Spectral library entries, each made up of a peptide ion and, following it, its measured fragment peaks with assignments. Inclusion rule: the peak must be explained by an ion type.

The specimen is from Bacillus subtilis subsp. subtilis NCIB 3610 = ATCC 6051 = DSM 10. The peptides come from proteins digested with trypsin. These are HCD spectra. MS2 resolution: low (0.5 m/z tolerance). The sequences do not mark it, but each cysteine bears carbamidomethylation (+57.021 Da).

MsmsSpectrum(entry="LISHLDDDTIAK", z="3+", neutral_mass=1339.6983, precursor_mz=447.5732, MZ=[218.17,331.25,423.29,432.25,451.23,514.44,547.33,548.83,557.94,614.56,662.30,663.31,679.25,777.27,778.30,890.37,891.44,992.41,1010.41,1011.43,1027.47], y=[51,12,6,20,8,85,11,17,100,52,13,5,4,42,16,60,33,5,5,4,5], label=["y2","y3","a4","y4","b4","y9²⁺","y5","y10-H2O²⁺","y10²⁺","y11²⁺","y6","y6+i","b6","y7","y7+i","y8","y8+i","b9-H2O","b9","b9+i","y9"])
Confidence: very strong

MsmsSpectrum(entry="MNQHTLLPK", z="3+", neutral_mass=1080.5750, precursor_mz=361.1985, MZ=[226.15,244.16,357.21,475.76,571.32,707.25,708.29], y=[33,100,15,10,11,10,15], label=["y2-H2O","y2","y3","y8²⁺","y5","b6-H2O","y6 or b6-NH3"])
Confidence: very strong

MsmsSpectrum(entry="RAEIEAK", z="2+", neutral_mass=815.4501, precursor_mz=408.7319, MZ=[201.12,218.16,228.18,340.17,357.10,358.02,453.12,460.20,470.22,471.25,571.26,582.16,583.12,599.24,600.25,642.26,653.22,670.23,671.25], y=[5,57,2,3,18,2,2,3,22,3,28,6,2,100,15,19,2,31,6], label=["y2-NH3","y2","b2","b3-NH3","b3","b3+i","b4-NH3","y4","b4","b4+i","y5-H2O or a5","b5-NH3","b5-NH3+i","b5","b5+i","y6-H2O or a6","b6-NH3","b6","b6+i"])
Confidence: very strong

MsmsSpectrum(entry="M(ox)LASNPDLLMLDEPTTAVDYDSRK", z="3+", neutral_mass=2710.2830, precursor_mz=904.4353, MZ=[233.15,261.15,314.10,332.19,390.17,391.18,505.16,533.21,626.74,668.26,669.32,783.26,858.39,882.24,883.29,1054.33,1090.31,1155.51], y=[100,96,14,74,64,18,20,16,23,38,13,31,13,36,14,17,21,15], label=["a2","b2","b3-H2O","b3","y3","y3+i","y4","b5","y11²⁺","y5","y5+i","y6","b8","y7","y7+i","y9","y19²⁺","y10"])
Confidence: very strong